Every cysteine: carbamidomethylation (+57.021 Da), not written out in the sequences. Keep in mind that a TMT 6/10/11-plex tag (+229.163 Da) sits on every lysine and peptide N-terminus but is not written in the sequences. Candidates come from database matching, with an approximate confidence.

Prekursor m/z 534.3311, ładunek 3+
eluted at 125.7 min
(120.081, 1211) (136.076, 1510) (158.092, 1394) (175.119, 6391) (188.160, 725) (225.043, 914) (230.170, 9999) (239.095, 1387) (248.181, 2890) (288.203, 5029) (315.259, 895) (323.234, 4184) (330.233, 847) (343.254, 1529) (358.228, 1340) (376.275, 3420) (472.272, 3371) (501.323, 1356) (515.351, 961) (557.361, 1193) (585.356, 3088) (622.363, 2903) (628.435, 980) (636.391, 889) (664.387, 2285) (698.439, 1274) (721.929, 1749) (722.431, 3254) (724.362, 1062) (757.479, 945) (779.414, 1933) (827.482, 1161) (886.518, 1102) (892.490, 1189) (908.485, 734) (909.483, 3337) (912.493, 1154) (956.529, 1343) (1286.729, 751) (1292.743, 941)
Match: QNLIEELRK [99%]
Modifications: only the fixed ones; Theoretical neutral mass: 1599.9714 Da; Explained intensity: 43%; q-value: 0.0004; Species: Homo sapiens; Precursor neutral mass: 1599.971 Da
Fragment annotation:
mz,ion
230.17,whole tag
323.23,y3^2
330.23,a1
358.23,b1
376.28,y1
472.27,b2
515.35,y2-17
557.36,a3
585.36,b3
628.44,y3-17
698.44,b4
757.48,y4-17
827.48,b5
886.52,y5-17
956.53,b6

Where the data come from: The sample under study is from Homo sapiens. Recorded for this sample: material: lung tissue; clinical group: never-smoker lung adenocarcinoma without EGFR or ALK alteration; extract: tryptic peptides, high-pH reversed-phase fraction, global proteome; fraction: 6. Digested with trypsin. The measurements used Q Exactive as the mass spectrometer and HCD for fragmentation.